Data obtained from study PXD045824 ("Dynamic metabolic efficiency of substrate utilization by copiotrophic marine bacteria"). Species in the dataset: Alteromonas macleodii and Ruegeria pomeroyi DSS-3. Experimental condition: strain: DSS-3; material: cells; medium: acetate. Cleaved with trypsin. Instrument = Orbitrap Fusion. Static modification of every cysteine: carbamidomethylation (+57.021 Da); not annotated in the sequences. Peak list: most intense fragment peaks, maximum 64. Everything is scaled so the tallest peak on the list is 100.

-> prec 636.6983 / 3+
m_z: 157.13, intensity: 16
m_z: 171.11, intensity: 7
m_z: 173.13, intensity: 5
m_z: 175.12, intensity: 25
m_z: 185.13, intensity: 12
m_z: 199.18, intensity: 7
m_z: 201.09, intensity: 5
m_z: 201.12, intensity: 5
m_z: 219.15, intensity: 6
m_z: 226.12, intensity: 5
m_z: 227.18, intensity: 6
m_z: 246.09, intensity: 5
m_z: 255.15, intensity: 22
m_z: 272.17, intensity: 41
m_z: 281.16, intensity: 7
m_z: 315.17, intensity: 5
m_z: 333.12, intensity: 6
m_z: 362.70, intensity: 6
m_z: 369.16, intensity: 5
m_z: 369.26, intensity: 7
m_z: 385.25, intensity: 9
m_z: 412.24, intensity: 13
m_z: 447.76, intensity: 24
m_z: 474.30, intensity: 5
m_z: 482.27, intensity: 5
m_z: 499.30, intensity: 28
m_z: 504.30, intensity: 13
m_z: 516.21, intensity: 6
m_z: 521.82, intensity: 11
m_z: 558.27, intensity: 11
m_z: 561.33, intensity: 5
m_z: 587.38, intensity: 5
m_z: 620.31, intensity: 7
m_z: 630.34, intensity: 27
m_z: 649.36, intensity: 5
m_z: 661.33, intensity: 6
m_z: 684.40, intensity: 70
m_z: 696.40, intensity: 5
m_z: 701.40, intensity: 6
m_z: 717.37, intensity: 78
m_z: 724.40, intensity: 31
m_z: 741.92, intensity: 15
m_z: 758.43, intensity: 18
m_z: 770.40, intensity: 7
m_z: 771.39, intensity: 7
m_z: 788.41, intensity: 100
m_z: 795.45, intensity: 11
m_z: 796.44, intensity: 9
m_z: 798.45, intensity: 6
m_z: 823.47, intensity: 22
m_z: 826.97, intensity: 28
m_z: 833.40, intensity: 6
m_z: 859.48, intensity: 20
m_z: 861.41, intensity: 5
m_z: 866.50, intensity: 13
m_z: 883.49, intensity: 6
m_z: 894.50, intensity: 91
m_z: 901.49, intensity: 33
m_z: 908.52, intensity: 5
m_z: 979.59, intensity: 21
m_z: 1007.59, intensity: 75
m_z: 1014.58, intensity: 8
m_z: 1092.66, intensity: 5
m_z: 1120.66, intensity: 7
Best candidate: VLRPEEVALLASMNIPR (highly likely, 85%) or ILRPEDVALLASMNIPR (less likely, 15%)
Modified residues: none | Molecular formula: C84H146N24O24S | Theoretical neutral mass: 1907.0663 Da | Share of listed intensity explained: 71% | Backbone bonds with an ion: 12 of 16 | From protein: Molybdopterin molybdenumtransferase (moaA, Q5LRH5) | Location: 147-163 | Species: Ruegeria pomeroyi | Neutral mass: 1907.073 Da | Order taken from the database: V1-R3, P4-E6
Interpreted peaks under the best match: 157.13 is AL-28 internal, 171.11 is VA internal, 175.12 is y1, 185.13 is AL internal, 199.18 is LL-28 internal, 227.18 is LL internal, 246.09 is MN internal, 255.15 is y2-17, 272.17 is y2, 333.12 is SMN internal, 362.70 is b6^2, 369.26 is b3, 385.25 is y3, 412.24 is b7^2, 447.76 is b8^2, 482.27 is y4-17, 499.30 is y4, 504.30 is b9^2, 630.34 is y5, 696.40 is a6, 717.37 is y6, 724.40 is b6, 770.40 is y7-18, 788.41 is y7, 823.47 is b7, 866.50 is a8, 883.49 is y8-18, 894.50 is b8, 901.49 is y8, 979.59 is a9, 1007.59 is b9, 1014.58 is y9